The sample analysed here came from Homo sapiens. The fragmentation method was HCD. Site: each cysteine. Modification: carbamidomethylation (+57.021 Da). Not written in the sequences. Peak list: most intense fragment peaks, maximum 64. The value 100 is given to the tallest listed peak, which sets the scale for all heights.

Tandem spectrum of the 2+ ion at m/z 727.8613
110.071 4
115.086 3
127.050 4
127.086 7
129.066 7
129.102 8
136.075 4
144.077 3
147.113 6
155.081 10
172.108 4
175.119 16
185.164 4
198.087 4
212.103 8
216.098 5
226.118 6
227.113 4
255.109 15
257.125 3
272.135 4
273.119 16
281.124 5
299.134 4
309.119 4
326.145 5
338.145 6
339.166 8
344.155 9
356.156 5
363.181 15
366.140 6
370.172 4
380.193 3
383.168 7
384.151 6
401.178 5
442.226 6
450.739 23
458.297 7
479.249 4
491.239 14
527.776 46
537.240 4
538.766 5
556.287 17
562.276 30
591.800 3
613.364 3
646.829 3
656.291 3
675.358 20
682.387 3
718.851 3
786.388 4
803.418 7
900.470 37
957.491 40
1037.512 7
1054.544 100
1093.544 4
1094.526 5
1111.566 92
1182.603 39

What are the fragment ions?
127.050 [b2-H2O]; 127.086 [int(GP-CO)]; 129.066 [int(AG)]; 155.081 [int(GP)]; 175.119 [y1]; 198.087 [int(SQ-H2O)]; 212.103 [int(GPG)]; 216.098 [int(SQ)]; 226.118 [int(PQ)]; 255.109 [b3-H2O]; 257.125 [int(QAG)]; 273.119 [b3]; 326.145 [b4-H2O]; 344.155 [b4]; 363.181 [y3]; 380.193 [int(PGPQ)]; 383.168 [b5-H2O]; 384.151 [b5-NH3]; 401.178 [b5]; 442.226 [y8-NH3++]; 450.739 [y8++]; 479.249 [y9++]; 491.239 [y4]; 527.776 [y10++]; 537.240 [b7-H2O]; 556.287 [y11++]; 562.276 [y5]; 591.800 [y12++]; 675.358 [y6]; 718.851 [p-H2O++]; 786.388 [y7-NH3]; 803.418 [y7]; 900.470 [y8]; 957.491 [y9]; 1037.512 [y10-NH3]; 1054.544 [y10]; 1111.566 [y11]; 1182.603 [y12]

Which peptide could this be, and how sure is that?
GSQAGPGPQLAQGMR
Assignment confidence: near certain
Other possibilities: n/a

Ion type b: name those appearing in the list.
b3, b4 and b5.

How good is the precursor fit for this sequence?
The m/z should be 727.8621 in theory, so the error is -1.1 ppm.

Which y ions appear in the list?
y1, y3, y4, y5, y6, y7, y8, y9, y10, y11 and y12.

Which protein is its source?
Dynein axonemal assembly factor 8 (DNAAF8, Q8IYS4), residues 355 to 369.